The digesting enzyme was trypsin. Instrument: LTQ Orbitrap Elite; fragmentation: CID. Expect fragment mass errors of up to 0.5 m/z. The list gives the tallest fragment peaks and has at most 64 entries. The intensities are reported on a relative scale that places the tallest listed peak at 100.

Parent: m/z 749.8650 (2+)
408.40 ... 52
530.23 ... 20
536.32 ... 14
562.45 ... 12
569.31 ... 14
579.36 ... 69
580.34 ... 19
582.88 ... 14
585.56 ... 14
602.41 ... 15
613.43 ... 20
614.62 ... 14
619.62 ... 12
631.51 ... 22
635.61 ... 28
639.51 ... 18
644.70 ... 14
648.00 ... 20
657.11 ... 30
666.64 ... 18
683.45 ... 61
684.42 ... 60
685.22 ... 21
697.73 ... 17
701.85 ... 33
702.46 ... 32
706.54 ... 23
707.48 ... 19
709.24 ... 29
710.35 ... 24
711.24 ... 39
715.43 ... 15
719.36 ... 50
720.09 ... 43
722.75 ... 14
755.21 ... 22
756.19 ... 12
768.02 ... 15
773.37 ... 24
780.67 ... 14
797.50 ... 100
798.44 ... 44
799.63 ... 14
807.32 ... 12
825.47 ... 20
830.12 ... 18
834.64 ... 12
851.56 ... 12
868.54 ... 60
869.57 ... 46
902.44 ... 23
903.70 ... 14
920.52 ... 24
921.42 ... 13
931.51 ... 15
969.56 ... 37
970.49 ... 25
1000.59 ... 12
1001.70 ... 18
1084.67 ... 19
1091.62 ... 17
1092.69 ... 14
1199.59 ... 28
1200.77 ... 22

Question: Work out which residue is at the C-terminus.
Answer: K, that is, lysine.

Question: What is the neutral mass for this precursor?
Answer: Result 1497.715 Da; calc: (m/z − 1.00728) × 2.

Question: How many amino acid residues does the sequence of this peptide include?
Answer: Its length is 13 residues.

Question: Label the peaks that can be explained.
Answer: y3 408.40, y4 579.36, y6 797.50, y7 868.54, y8 969.56, y9 1084.67, y10 1199.59, y11^2 657.11, b5 530.23, b7 702.46, b8 773.37, b9 920.52, b10 1091.62, b9-H2O 902.44, y4 iso1 580.34, y6 iso1 798.44, b9 iso1 921.42, y8 iso1 970.49, b10 iso1 1092.69, y10 iso1 1200.77

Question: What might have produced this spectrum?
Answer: GELDDTAAFK[+43.0058]NFK
Posterior probability: 90%

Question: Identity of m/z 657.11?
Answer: m/z 657.11 is due to y11^2, that is, the last 11 residues (LDDTAAFKNFK), charge 2+.

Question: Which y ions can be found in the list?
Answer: y3, y4, y6, y7, y8, y9, y10 and y11.